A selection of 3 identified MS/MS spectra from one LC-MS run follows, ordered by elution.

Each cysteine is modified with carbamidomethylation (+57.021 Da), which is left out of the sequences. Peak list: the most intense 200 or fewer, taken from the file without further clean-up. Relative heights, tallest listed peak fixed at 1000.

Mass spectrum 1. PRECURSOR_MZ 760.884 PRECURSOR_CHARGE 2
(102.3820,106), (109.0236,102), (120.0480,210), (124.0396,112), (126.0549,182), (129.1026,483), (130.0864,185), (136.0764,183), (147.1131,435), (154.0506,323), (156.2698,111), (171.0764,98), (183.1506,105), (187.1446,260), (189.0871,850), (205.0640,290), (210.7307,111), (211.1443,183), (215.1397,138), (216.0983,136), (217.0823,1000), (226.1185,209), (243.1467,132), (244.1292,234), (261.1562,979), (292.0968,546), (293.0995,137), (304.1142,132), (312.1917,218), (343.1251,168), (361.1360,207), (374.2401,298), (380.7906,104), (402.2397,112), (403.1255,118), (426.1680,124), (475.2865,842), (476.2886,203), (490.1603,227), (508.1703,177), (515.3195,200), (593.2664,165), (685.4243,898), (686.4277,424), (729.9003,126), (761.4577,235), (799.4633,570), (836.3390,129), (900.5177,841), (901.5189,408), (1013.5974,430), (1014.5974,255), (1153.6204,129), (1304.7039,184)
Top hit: SESGM[Oxidation]ITNPITLNK, confident, 99%
Calculated monoisotopic mass: 1519.7552 Da
Precursor neutral mass: 1519.753 Da
Interpreted peaks:
129.1026	y1-H2O
130.0864	y1-NH3
147.1131	y1
183.1506	internal-PI-CO
187.1446	internal-IT-CO
189.0871	a2
205.0640	internal-GM[Oxidation]
211.1443	internal-PI
215.1397	internal-IT
216.0983	internal-TN
217.0823	b2
243.1467	y2-H2O
244.1292	y2-NH3
261.1562	y2
292.0968	internal-SGM[Oxidation]
293.0995	internal-SGM[Oxidation] M+1
304.1142	b3
312.1917	internal-PIT
343.1251	b4-H2O
361.1360	b4
374.2401	y3
475.2865	y4
476.2886	y4 M+1
490.1603	b5-H2O
508.1703	b5
685.4243	y6
686.4277	y6 M+1
799.4633	y7
836.3390	b8
900.5177	y8
901.5189	y8 M+1
1013.5974	y9
1014.5974	y9 M+1

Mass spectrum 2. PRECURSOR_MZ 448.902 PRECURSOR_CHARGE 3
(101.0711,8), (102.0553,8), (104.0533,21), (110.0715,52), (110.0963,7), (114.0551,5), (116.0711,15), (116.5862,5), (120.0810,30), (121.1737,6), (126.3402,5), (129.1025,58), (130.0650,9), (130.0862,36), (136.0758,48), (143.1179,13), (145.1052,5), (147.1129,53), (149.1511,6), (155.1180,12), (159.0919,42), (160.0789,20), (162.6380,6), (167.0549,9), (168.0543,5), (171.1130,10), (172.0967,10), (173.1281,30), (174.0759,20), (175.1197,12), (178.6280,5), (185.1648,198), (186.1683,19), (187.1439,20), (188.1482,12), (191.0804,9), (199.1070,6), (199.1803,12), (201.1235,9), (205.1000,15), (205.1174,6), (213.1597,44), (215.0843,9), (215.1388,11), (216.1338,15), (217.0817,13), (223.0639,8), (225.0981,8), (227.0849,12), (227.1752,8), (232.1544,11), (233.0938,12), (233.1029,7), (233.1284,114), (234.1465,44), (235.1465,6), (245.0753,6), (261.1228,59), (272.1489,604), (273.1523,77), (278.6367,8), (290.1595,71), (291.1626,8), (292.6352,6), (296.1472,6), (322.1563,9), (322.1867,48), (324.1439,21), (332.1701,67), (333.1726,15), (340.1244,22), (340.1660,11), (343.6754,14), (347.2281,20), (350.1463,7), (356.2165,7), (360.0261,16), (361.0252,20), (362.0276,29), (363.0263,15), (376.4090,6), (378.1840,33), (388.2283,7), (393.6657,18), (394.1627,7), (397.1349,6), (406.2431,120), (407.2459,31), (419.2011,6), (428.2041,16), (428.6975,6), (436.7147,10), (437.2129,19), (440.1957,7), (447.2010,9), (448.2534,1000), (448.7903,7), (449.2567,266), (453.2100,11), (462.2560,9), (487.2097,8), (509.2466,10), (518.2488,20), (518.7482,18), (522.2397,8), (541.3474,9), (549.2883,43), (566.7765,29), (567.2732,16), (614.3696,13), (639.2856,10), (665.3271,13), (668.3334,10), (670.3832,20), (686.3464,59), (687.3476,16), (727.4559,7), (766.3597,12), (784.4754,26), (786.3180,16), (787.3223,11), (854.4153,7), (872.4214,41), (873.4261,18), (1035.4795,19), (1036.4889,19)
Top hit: VLPYWHSDISK, confident, 99%
Calculated monoisotopic mass: 1343.6874 Da
Precursor neutral mass: 1343.684 Da
Interpreted peaks:
110.0715	imm(H)
129.1025	y1-H2O
130.0862	y1-NH3
136.0758	imm(Y)
147.1129	y1
159.0919	imm(W)
185.1648	a2
186.1683	a2 M+1
213.1597	b2
216.1338	y2-H2O
234.1465	y2
340.1244	internal-HSD
343.6754	y6++
347.2281	y3
378.1840	y9+++
428.2041	y7-NH3++
436.7147	y7++
447.2010	internal-PYW
453.2100	internal-HSDI
462.2560	y4
487.2097	internal-YWH
509.2466	y8-H2O++
518.2488	y8++
518.7482	y8++ M+1
549.2883	y5
566.7765	y9++
567.2732	y9++ M+1
668.3334	y6-H2O
686.3464	y6
687.3476	y6 M+1
786.3180	internal-PYWHSD
787.3223	internal-PYWHSD M+1
854.4153	y7-H2O
872.4214	y7
873.4261	y7 M+1
1035.4795	y8
1036.4889	y8 M+1

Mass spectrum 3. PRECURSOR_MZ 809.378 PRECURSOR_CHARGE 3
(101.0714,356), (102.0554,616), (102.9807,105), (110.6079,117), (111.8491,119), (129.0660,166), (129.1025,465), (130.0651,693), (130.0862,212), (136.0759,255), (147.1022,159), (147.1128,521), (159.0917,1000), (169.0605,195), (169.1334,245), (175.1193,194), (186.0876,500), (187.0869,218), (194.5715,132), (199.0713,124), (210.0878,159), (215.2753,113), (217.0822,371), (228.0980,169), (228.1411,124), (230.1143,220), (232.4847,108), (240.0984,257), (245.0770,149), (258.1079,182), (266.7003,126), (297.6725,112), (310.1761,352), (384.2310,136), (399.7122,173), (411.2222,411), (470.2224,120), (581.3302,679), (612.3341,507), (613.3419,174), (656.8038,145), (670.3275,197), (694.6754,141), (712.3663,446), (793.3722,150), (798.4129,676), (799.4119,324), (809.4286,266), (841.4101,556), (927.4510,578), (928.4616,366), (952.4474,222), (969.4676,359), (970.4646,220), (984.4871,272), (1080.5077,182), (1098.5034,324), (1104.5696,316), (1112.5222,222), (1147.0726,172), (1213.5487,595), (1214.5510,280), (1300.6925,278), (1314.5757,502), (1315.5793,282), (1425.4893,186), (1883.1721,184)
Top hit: KPSADLWEGQTDEQEMGLTYK, confident, 99%
Calculated monoisotopic mass: 2425.1108 Da
Precursor neutral mass: 2425.112 Da
Interpreted peaks:
101.0714	imm(Q)
102.0554	imm(E)
129.1025	y1-H2O
130.0862	y1-NH3
136.0759	imm(Y)
147.1128	y1
159.0917	imm(W)
186.0876	internal-GQ
199.0713	internal-TD-H2O
217.0822	internal-TD
230.1143	internal-QT
240.0984	internal-EQ-H2O
245.0770	internal-DE
258.1079	internal-EQ
310.1761	y2
384.2310	b4
399.7122	b7++
411.2222	y3
581.3302	y5
612.3341	b6
613.3419	b6 M+1
712.3663	y6
793.3722	b14++
798.4129	b7
799.4119	b7 M+1
841.4101	y7
927.4510	b8
928.4616	b8 M+1
952.4474	y8-NH3
969.4676	y8
970.4646	y8 M+1
984.4871	b9
1080.5077	y9-H2O
1098.5034	y9
1112.5222	b10
1213.5487	y10
1214.5510	y10 M+1
1314.5757	y11
1315.5793	y11 M+1

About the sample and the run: The proteins had been digested by trypsin. Tandem mass spectra were obtained on Q Exactive HF by means of HCD fragmentation.